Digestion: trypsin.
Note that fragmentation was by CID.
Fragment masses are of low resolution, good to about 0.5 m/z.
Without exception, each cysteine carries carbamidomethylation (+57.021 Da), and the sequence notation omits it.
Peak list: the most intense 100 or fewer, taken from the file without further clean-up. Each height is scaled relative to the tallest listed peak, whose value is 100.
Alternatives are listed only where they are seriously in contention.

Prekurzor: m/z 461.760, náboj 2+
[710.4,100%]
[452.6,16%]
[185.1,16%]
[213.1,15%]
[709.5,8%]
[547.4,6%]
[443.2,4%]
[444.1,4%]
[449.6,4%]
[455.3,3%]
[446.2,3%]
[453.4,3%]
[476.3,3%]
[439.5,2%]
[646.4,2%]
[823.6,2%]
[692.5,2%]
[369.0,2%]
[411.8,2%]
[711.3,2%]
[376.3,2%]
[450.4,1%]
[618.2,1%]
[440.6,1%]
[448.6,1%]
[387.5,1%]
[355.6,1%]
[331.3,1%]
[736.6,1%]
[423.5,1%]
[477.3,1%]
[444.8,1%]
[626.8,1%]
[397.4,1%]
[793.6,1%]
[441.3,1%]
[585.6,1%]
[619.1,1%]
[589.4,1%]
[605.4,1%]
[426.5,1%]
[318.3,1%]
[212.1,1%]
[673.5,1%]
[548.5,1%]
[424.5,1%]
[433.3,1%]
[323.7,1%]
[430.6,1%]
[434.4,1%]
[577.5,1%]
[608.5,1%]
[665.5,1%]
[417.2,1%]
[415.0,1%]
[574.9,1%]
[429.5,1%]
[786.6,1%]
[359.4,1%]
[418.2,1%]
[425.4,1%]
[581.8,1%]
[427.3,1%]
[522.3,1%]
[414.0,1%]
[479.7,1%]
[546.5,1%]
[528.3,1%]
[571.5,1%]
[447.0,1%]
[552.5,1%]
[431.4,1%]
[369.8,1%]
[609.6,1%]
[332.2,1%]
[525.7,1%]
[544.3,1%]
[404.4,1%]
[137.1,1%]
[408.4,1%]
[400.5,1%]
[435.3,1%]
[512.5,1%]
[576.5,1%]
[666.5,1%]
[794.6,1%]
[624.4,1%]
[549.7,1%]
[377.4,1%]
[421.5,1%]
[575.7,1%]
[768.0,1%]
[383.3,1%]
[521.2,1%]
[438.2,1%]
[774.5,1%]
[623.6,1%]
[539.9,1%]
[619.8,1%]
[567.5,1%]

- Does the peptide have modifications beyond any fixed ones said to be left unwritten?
  Yes, it bears a heavy SILAC label on K7.

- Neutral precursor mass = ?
  From (m/z − 1.00728) × 2 we get 921.505 Da.

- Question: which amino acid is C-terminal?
  K, lysine.

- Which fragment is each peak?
  m/z 446.2: y3
m/z 547.4: y4
m/z 710.4: y5
m/z 823.6: y6
m/z 213.1: b2
m/z 692.5: y5-H2O
m/z 185.1: a2
m/z 452.6: precursor-H2O++
m/z 447.0: y3 isotope
m/z 548.5: y4 isotope
m/z 711.3: y5 isotope

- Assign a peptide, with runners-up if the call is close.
  1. VIYTQYK[Label:13C(6)15N(2)] (99%)

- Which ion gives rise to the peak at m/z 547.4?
  mz=547.4; ion=y4; description=the last 4 residues (TQYK), charge 1+

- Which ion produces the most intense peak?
  The peak at m/z 710.4 comes from y5, that is, the last 5 residues (YTQYK), charge 1+.

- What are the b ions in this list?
  b2.

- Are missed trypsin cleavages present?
  It has none.